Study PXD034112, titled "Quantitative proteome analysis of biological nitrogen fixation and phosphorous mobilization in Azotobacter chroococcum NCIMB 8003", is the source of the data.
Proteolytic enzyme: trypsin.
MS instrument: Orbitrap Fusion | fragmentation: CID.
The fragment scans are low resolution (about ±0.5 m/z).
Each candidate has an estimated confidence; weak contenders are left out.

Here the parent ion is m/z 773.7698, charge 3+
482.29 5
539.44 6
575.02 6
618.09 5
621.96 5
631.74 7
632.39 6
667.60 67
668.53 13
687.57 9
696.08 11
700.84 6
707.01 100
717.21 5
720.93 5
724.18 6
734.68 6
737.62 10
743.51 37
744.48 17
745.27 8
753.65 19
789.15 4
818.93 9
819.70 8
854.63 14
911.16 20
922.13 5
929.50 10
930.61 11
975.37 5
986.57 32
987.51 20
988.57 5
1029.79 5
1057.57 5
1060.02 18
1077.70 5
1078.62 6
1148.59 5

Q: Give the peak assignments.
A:
* 539.44 = b(10)++
* 621.96 = y(13)++
* 667.60 = b(13)++
* 696.08 = b(14)++
* 737.62 = b(7)
* 743.51 = y(7)
* 744.48 = y(7) isotope
* 789.15 = b(16)++
* 854.63 = y(8)-H2O
* 929.50 = y(9)
* 930.61 = b(19)++
* 975.37 = y(19)++
* 986.57 = y(10)
* 987.51 = y(10) isotope
* 1029.79 = b(21)++
* 1057.57 = y(11)
* 1077.70 = b(10)
* 1148.59 = b(11)

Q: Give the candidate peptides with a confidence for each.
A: AVEAPLRQIVANAGGEPSVVVDK
Reliability: 99%

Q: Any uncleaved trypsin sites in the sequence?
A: 1 altogether: after R7.

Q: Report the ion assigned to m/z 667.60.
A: The peak at m/z 667.60 comes from b(13)++, that is, the first 13 residues (AVEAPLRQIVANA), charge 2+.

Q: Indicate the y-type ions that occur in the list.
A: y7, y9, y10, y11, y13 and y19.

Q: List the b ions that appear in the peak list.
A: b7, b10, b11, b13, b14, b16, b19 and b21.